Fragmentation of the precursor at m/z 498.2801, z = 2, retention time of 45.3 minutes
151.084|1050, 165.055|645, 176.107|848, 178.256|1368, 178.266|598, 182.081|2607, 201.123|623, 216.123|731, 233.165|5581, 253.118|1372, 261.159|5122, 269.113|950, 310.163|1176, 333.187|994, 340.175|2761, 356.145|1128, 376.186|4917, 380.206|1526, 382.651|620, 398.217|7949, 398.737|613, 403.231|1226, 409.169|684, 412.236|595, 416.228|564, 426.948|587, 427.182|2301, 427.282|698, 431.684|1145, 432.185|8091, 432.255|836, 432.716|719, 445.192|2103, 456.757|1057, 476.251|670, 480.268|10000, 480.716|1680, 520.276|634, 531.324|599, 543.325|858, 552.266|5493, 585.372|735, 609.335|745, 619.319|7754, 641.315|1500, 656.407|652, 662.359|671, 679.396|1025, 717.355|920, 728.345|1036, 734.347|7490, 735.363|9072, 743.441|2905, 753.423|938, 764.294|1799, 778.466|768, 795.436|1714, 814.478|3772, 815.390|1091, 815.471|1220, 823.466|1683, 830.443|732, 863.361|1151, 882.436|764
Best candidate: ATTLRLSAY (90%)
Modifications: none
Mass error: +0.9 ppm
Matched intensity: 13%
Bond coverage: 6 of 8
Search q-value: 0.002
Source protein: [F-actin]-monooxygenase MICAL3 (MICAL3, Q7RTP6)
Species: Homo sapiens
Measured neutral mass: 994.546 Da
Ions assigned:
182.081  y1
253.118  y2
398.737  b8-H2O 2+
403.231  y7-H2O 2+
412.236  y7 2+
543.325  b5
609.335  y5
656.407  b6
743.441  b7
814.478  b8
823.466  y7
Probably mixed in: IFSQKPEF, charge 2, m/z 498.26; its peaks: b2 261.159, b4 476.251, y4 520.276, y6 735.363, b7 830.443, y7 882.436

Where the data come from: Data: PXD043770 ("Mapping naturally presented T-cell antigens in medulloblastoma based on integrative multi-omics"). Organism of origin: Homo sapiens. Tissue lysed in CHAPS buffer; HLA-I (W6/32) and HLA-II (Tü39/L243) immunoaffinity purification, TFA elution, ultrafiltration; some ZipTip C18 desalted, others direct injection; label-free DDA on Orbitrap Fusion Lumos. Recorded for this sample: material: brain tumor tissue; clinical group: medulloblastoma; extract: HLA class I immunoprecipitation (W6/32). Measurement was carried out with no protease digestion. The mass spectrometer used was Orbitrap Fusion Lumos, with CID as the fragmentation method.